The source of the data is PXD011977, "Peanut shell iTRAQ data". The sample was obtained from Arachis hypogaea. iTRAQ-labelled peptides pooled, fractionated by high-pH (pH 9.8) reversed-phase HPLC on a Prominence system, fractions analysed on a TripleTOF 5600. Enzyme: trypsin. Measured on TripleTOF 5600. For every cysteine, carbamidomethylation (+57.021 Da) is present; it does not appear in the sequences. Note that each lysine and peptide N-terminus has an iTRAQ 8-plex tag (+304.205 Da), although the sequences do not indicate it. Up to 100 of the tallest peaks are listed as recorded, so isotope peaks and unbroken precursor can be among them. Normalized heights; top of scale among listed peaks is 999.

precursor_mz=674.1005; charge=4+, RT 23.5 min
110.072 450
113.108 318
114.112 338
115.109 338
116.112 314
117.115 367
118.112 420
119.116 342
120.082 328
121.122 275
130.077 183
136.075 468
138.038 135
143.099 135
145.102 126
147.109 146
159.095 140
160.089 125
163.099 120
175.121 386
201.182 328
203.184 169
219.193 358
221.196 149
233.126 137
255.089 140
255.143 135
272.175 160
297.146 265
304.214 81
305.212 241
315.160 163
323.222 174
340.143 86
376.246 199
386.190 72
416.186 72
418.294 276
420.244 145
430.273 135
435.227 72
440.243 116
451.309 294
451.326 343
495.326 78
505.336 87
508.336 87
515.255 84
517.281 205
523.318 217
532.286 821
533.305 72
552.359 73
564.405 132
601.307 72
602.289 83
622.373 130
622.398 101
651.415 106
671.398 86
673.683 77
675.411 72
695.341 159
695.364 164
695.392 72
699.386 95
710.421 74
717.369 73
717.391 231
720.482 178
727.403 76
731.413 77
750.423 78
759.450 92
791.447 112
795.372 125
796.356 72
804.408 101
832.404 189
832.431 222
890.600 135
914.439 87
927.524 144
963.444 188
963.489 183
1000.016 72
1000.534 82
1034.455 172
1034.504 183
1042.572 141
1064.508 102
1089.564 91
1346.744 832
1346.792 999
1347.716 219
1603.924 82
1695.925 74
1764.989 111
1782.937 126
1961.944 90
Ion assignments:
175.121  y1 +R
272.175  y2 +P
435.227  y3 +Y
532.286  y4 +P
695.341  y5 +Y
517.281  b2 +PD
791.447  b12++
1695.925  b14 +GG
1782.937  b15 +S
1000.016  b17++ +SE
255.143  y2-NH3
515.255  y4-NH3
914.439  b6-H2O
1764.989  b15-H2O
136.075  Y immonium
305.212  tag ion
113.108  reporter ion
114.112  reporter ion
115.109  reporter ion
116.112  reporter ion
117.115  reporter ion
118.112  reporter ion
119.116  reporter ion
121.122  reporter ion
Possible peptides:
1) PDVDNSLARPVLGGSSEYPYPR 0.90
Modified residues: only the fixed ones; Elemental formula: C112[13C]7H185N32[15N]O38; Mass error: -1.3 ppm; Backbone bonds with an ion: 9 of 21; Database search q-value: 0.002; Residues the ladder does not order: P1-D2, V3-L12, S16-E17